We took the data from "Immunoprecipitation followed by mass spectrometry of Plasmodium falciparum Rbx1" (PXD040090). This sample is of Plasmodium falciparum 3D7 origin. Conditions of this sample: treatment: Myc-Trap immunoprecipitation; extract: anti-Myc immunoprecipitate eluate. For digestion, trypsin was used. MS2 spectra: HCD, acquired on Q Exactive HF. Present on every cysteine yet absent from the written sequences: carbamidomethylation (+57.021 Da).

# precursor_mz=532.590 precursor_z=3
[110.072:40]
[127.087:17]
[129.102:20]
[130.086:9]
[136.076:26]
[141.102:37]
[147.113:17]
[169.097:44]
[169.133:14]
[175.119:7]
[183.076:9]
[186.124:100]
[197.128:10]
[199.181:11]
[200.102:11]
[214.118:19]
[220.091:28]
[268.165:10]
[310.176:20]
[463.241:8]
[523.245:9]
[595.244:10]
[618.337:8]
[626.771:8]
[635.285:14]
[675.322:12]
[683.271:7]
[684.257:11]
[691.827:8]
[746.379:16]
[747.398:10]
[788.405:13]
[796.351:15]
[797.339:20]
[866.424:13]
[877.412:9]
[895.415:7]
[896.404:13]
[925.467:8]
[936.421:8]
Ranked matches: {"NVINDDHINNHYK": 0.99}
Modifications: none | Chemical formula: C68H102N22O23 | Calculated mass: 1594.7488 Da | Share of listed intensity explained: 47% | Backbone bonds with an ion: 7 of 12 | Protein match: Tetratricopeptide repeat protein, putative (PF3D7_1241900, Q8I510) | Protein positions: 114-126 | Taxon: Plasmodium falciparum | Precursor neutral mass: 1594.748 Da | Order taken from the database: N1-V2, N4-D6, N9-H11
Identified fragments:
[110.072:40] = imm(H)
[127.087:17] = unassigned
[129.102:20] = y1-H2O
[130.086:9] = y1-NH3
[136.076:26] = imm(Y)
[141.102:37] = unassigned
[147.113:17] = y1
[169.097:44] = unassigned
[169.133:14] = unassigned
[175.119:7] = unassigned
[183.076:9] = unassigned
[186.124:100] = a2
[197.128:10] = unassigned
[199.181:11] = unassigned
[200.102:11] = unassigned
[214.118:19] = b2
[220.091:28] = unassigned
[268.165:10] = unassigned
[310.176:20] = y2
[463.241:8] = y7^2
[523.245:9] = unassigned
[595.244:10] = unassigned
[618.337:8] = unassigned
[626.771:8] = y10-NH3^2
[635.285:14] = y10^2
[675.322:12] = y5
[683.271:7] = unassigned
[684.257:11] = unassigned
[691.827:8] = y11^2
[746.379:16] = unassigned
[747.398:10] = unassigned
[788.405:13] = y6
[796.351:15] = unassigned
[797.339:20] = unassigned
[866.424:13] = unassigned
[877.412:9] = unassigned
[895.415:7] = unassigned
[896.404:13] = unassigned
[925.467:8] = y7
[936.421:8] = unassigned